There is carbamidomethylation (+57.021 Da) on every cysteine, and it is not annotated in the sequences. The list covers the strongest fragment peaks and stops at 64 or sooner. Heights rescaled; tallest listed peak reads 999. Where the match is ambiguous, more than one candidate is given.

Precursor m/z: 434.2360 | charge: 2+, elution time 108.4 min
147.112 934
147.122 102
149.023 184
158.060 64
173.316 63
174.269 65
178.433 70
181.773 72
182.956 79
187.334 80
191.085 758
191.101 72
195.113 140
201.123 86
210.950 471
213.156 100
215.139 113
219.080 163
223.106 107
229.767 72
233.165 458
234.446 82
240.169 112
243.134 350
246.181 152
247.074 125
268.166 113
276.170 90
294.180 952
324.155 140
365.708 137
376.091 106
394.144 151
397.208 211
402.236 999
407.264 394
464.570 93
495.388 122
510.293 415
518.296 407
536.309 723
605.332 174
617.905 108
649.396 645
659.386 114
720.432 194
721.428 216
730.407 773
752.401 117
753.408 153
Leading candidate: M[Oxidation]ALELFK (confidence 90%)
Chemical formula: C40H66N8O11S
Precursor error: +0.3 ppm
Explained intensity: 59%
Backbone bonds with an ion: 6 of 6
Order taken from the database: none
Peak labels:
y1: 147.112
a2: 191.085
internal LE-CO: 215.139
b2: 219.080
internal LE: 243.134
b3-CH4SO: 268.166
y2-H2O: 276.170
y2: 294.180
b4-CH4SO: 397.208
precursor-CH4SO(2+): 402.236
y3: 407.264
b5-CH4SO: 510.293
y4-H2O: 518.296
y4: 536.309
y5: 649.396
y6: 720.432

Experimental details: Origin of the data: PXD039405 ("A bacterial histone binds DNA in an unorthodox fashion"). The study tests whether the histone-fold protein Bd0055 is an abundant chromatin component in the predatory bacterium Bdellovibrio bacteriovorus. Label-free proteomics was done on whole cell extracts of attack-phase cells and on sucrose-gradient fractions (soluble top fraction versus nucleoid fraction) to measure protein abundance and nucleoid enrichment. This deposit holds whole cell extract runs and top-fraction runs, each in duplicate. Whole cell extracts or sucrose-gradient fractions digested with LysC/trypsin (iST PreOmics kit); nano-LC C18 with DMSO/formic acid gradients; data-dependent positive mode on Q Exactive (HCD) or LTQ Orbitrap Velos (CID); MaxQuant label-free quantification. Sample details: organism: Bdellovibrio bacteriovorus; material: cells; extract: whole cell extract; method: Q Exactive, HCD, 120 min gradient. Proteins were subjected to digestion with trypsin. The fragmentation method was HCD.